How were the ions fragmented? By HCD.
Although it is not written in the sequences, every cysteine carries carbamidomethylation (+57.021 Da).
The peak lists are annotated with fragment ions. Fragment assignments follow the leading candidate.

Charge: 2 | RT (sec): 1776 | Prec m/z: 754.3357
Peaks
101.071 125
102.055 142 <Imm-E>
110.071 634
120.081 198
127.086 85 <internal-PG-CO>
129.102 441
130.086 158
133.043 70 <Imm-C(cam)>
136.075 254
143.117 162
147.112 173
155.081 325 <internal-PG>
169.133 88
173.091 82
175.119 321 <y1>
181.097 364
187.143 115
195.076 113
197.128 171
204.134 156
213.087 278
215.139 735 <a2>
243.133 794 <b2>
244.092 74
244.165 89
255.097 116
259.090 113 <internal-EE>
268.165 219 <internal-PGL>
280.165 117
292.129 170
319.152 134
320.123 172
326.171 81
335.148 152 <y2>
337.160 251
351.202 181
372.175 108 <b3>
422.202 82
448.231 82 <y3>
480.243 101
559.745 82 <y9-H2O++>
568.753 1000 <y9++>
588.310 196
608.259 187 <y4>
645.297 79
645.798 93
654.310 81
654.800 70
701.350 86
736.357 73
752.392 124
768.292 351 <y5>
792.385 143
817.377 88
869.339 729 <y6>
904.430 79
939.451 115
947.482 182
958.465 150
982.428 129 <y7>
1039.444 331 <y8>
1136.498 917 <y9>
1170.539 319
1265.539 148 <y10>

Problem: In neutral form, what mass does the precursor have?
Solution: 1506.657 Da; that is (m/z − 1.00728) times 2.

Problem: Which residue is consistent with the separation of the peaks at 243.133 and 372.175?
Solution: Difference 129.042, in line with glutamate (E) (residue mass 129.043).

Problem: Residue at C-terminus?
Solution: Residue: arginine (R).

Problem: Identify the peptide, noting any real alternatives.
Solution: IEEPGLTCCICR, 0.99

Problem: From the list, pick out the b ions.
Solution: b2 and b3.